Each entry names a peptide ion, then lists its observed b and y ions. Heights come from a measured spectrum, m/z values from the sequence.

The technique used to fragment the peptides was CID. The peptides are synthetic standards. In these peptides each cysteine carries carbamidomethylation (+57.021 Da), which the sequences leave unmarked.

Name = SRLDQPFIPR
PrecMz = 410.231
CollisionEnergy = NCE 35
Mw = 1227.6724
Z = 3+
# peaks
    (175.119, 1) <y1>
    (244.140, 2) <b2>
    (272.172, 16) <y2>
    (300.659, 22) <b5++>
    (315.192, 100) <y5++>
    (349.185, 11) <b6++>
    (357.224, 2) <b3>
    (385.256, 22) <y3>
    (422.719, 16) <b7++>
    (472.251, 4) <b4>
    (479.261, 12) <b8++>
    (493.277, 1) <y8++>
    (532.324, 12) <y4>
    (571.327, 4) <y9++>
    (600.310, 38) <b5>
    (629.377, 20) <y5>

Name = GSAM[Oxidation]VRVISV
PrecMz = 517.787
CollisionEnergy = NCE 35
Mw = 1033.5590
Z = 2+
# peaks
    (205.118, 53) <y2>
    (318.202, 5) <y3>
    (359.189, 3) <b7++>
    (363.133, 3) <b4>
    (410.241, 4) <y7++>
    (415.731, 21) <b8++>
    (417.271, 6) <y4>
    (445.760, 49) <y8++>
    (459.247, 78) <b9++>
    (462.202, 6) <b5>
    (489.276, 6) <y9++>
    (573.372, 10) <y5>
    (618.303, 6) <b6>
    (672.440, 6) <y6>
    (717.371, 13) <b7>
    (819.476, 8) <y7>
    (830.455, 100) <b8>
    (917.487, 17) <b9>

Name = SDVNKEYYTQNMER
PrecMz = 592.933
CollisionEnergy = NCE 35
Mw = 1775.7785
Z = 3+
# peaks
    (175.119, 5) <y1>
    (203.066, 11) <b2>
    (275.126, 2) <y4++>
    (302.135, 8) <b3>
    (304.162, 11) <y2>
    (339.155, 8) <y5++>
    (389.679, 33) <y6++>
    (416.178, 5) <b4>
    (418.693, 5) <b7++>
    (435.202, 27) <y3>
    (471.211, 22) <y7++>
    (500.225, 17) <b8++>
    (544.273, 24) <b5>
    (549.245, 79) <y4>
    (550.748, 48) <b9++>
    (552.743, 6) <y8++>
    (614.778, 16) <b10++>
    (617.264, 3) <y9++>
    (671.799, 29) <b11++>
    (673.315, 24) <b6>
    (677.304, 56) <y5>
    (681.311, 10) <y10++>
    (737.319, 17) <b12++>
    (738.333, 36) <y11++>
    (778.351, 81) <y6>
    (787.867, 100) <y12++>
    (801.841, 24) <b13++>
    (836.378, 36) <b7>
    (845.380, 5) <y13++>
    (941.415, 11) <y7>
    (999.442, 29) <b8>
    (1100.490, 6) <b9>

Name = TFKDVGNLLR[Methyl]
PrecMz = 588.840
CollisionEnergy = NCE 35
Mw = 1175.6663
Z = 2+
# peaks
    (189.135, 7) <y1>
    (249.123, 5) <b2>
    (302.219, 4) <y2>
    (343.221, 3) <y6++>
    (377.218, 4) <b3>
    (415.303, 4) <y3>
    (464.782, 100) <y8++>
    (492.245, 18) <b4>
    (494.777, 2) <b9++>
    (529.346, 5) <y4>
    (538.317, 12) <y9++>
    (648.335, 2) <b6>
    (685.436, 32) <y6>
    (800.462, 69) <y7>
    (875.462, 2) <b8>
    (928.557, 19) <y8>
    (988.546, 4) <b9>

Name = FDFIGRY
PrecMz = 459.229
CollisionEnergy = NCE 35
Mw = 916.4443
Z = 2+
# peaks
    (182.081, 5) <y1>
    (263.103, 55) <b2>
    (328.182, 10) <y5++>
    (338.182, 4) <y2>
    (368.692, 5) <b6++>
    (395.204, 93) <y3>
    (410.171, 40) <b3>
    (508.288, 44) <y4>
    (523.255, 23) <b4>
    (580.277, 2) <b5>
    (655.356, 100) <y5>
    (736.378, 8) <b6>
    (770.383, 7) <y6>

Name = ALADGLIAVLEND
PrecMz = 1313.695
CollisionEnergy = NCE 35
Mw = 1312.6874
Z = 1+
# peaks
    (541.298, 10) <b6>
    (589.283, 1) <y5>
    (654.382, 33) <b7>
    (660.320, 27) <y6>
    (725.419, 25) <b8>
    (773.404, 16) <y7>
    (824.488, 100) <b9>
    (886.488, 4) <y8>
    (937.572, 49) <b10>
    (943.509, 17) <y9>
    (1058.536, 31) <y10>
    (1066.614, 79) <b11>
    (1129.573, 43) <y11>
    (1180.657, 71) <b12>
    (1242.658, 1) <y12>

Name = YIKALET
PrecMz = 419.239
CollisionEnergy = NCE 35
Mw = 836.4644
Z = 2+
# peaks
    (120.066, 5) <y1>
    (249.108, 64) <y2>
    (277.155, 43) <b2>
    (359.710, 23) <b6++>
    (405.250, 4) <b3>
    (561.324, 100) <y5>
    (589.371, 12) <b5>
    (674.408, 3) <y6>
    (718.413, 72) <b6>

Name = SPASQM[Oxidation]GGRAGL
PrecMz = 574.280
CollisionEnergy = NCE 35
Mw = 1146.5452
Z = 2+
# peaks
    (185.092, 10) <b2>
    (189.123, 2) <y2>
    (256.129, 25) <b3>
    (260.160, 7) <y3>
    (343.161, 10) <b4>
    (403.203, 7) <y8++>
    (416.262, 12) <y4>
    (444.703, 35) <b9++>
    (446.719, 10) <y9++>
    (471.220, 25) <b5>
    (473.283, 34) <y5>
    (480.222, 40) <b10++>
    (482.237, 28) <y10++>
    (508.733, 85) <b11++>
    (530.305, 100) <y6>
    (618.255, 13) <b6>
    (675.277, 3) <b7>
    (677.340, 48) <y7>
    (732.298, 3) <b8>
    (805.398, 19) <y8>
    (888.399, 13) <b9>
    (892.431, 60) <y9>
    (959.436, 4) <b10>
    (963.468, 24) <y10>
    (1016.458, 3) <b11>